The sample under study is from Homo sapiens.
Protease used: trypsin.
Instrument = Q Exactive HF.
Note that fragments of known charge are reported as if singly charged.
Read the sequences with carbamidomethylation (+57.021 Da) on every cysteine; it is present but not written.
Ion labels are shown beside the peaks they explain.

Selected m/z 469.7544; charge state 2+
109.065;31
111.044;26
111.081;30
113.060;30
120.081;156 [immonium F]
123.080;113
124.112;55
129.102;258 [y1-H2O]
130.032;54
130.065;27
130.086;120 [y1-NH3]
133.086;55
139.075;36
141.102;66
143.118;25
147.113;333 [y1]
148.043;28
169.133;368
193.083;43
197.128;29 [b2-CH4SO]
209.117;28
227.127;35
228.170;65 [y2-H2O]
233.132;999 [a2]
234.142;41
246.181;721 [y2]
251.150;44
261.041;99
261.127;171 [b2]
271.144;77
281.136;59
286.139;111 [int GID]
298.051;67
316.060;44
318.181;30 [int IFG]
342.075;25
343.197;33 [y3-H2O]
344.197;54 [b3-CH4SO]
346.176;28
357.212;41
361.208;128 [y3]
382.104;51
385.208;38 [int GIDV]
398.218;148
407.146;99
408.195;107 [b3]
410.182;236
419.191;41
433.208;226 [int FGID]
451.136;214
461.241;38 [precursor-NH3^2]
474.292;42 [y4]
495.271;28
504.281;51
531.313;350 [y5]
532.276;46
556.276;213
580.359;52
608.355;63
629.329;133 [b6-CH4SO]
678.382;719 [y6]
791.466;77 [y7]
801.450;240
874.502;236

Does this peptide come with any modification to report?
Yes. On the peptide: oxidation on M1.

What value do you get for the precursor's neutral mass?
(m/z − 1.00728) × 2 = 937.494 Da.

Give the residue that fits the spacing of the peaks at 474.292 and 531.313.
The separation is 57.021, consistent with glycine (G) at residue mass 57.021.

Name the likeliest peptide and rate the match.
M[Oxidation]IFGIDVK [almost certain, 99%]